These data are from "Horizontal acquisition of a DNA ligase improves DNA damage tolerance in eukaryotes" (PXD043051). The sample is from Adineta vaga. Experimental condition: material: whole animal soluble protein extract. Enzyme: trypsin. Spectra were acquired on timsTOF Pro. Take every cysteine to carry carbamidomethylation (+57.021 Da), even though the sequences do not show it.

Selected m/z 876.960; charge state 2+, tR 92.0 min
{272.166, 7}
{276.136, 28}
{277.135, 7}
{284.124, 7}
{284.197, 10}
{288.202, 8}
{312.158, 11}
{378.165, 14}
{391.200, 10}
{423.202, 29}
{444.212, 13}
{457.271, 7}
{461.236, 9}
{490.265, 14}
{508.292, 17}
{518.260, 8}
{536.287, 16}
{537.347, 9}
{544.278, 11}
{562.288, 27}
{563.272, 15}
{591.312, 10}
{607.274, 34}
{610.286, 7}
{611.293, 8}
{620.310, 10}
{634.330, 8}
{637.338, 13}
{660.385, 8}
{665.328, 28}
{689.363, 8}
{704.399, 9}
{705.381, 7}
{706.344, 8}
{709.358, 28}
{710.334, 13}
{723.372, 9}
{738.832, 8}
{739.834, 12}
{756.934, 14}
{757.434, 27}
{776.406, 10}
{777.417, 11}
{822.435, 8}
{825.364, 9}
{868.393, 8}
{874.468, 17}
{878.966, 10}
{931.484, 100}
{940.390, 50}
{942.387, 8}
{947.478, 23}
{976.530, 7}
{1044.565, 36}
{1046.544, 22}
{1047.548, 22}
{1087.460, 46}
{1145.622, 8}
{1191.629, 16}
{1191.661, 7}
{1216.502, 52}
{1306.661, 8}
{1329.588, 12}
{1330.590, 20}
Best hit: ALVYDFIGSELQELR
ID confidence: secure, 99%
Chemical formula: C80H125N19O25 | Monoisotopic mass: 1751.9094 Da | Matched intensity: 27% | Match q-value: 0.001 | Observed mass: 1751.905 Da | Order not fixed by the main ion series: A1-V3, S9-E13, L14-R15
Fragment matches: 284.197 -> b3; 288.202 -> y2; 378.165 -> internal-VYD; 544.278 -> b5-H2O; 562.288 -> b5; 709.358 -> b6; 822.435 -> b7; 874.468 -> y7; 931.484 -> y8; 1044.565 -> y9; 1191.629 -> y10; 1306.661 -> y11
Likely interfering peptide: GFAFLEFDDFDSVDK, 2+, precursor 876.39. Ions: 276.136 -> b3; 423.202 -> b4; 536.287 -> b5; 665.328 -> b6; 710.334 -> y6; 825.364 -> y7; 940.390 -> y8; 1087.460 -> y9; 1216.502 -> y10; 1329.588 -> y11